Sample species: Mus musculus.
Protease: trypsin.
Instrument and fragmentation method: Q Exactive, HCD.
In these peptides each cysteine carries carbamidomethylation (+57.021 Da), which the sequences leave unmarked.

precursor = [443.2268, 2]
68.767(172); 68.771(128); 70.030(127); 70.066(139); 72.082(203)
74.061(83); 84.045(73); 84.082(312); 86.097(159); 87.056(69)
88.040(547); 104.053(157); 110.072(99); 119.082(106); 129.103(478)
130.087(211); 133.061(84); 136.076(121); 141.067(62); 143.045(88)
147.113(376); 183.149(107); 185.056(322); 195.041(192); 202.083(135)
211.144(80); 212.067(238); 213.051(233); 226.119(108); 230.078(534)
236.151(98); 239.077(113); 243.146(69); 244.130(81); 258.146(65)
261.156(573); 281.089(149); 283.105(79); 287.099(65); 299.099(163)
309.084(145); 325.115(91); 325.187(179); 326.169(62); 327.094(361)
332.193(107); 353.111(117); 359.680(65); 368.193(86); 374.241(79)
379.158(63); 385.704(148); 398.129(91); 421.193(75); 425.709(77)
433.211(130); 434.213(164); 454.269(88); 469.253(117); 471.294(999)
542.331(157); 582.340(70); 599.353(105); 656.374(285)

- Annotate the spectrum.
  P immonium (70.066) | K-NH3 immonium (84.082) | L/I immonium (86.097) | N immonium (87.056) | a1 (88.040) | y1-H2O (129.103) | y1-NH3 (130.087) | y1 (147.113) | PI-CO internal (183.149) | a2 (202.083) | PI internal (211.144) | b2-H2O (212.067) | b2-NH3 (213.051) | GAP internal (226.119) | b2 (230.078) | y4^2 (236.151) | y2-H2O (243.146) | y2-NH3 (244.130) | y2 (261.156) | b3 (287.099) | PIN internal (325.187) | b4-NH3 (327.094) | y3 (374.241) | b5-NH3 (398.129) | y4-NH3 (454.269) | y4 (471.294) | y5 (542.331) | y6 (599.353) | y7 (656.374)

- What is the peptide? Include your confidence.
  DNGGAPINK 99%

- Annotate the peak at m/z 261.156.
  At m/z 261.156 the ion is y2, which denotes the last 2 residues (NK), charge 1+.

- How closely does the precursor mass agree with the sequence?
  m/z calculated: 443.2249. Resulting error: +4.3 ppm.

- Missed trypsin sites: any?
  None were missed.